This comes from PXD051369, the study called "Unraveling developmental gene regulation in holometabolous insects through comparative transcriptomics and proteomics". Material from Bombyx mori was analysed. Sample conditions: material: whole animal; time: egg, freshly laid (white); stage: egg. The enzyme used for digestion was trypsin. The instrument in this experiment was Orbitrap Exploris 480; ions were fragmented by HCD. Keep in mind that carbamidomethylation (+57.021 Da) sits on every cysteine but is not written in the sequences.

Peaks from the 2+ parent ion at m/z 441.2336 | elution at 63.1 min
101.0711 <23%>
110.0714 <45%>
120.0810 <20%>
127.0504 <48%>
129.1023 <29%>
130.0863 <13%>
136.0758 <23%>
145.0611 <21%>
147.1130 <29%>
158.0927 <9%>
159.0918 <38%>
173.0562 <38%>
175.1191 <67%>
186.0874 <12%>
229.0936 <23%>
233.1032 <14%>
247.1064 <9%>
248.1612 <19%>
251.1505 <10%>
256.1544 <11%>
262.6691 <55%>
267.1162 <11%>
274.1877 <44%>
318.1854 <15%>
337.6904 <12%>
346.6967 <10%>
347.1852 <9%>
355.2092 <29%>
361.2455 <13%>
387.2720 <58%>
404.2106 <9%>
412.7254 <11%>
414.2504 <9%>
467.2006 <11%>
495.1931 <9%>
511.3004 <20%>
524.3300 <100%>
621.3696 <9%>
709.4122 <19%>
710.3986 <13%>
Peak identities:
m/z 110.0714: immonium H
m/z 158.0927: y1-NH3
m/z 175.1191: y1
m/z 229.0936: b3
m/z 251.1505: int(HI)
m/z 262.6691: y4++
m/z 274.1877: y2
m/z 318.1854: y5-H2O++
m/z 346.6967: y6-H2O++
m/z 347.1852: y6-NH3++
m/z 387.2720: y3
m/z 404.2106: y7-NH3++
m/z 412.7254: y7++
m/z 467.2006: a5
m/z 495.1931: b5
m/z 524.3300: y4
m/z 710.3986: y6
Peptide: GNGEHIVR
Confidence in the match: 99%
Runners-up: none
Error: +1.3 ppm | Share of listed intensity explained: 51% | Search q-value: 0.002 | From protein: Uncharacterized protein (A0A8R1WFA7) | Observed mass: 880.453 Da | Cleavage: one end was not made by the enzyme | Order not shown by the fragments: none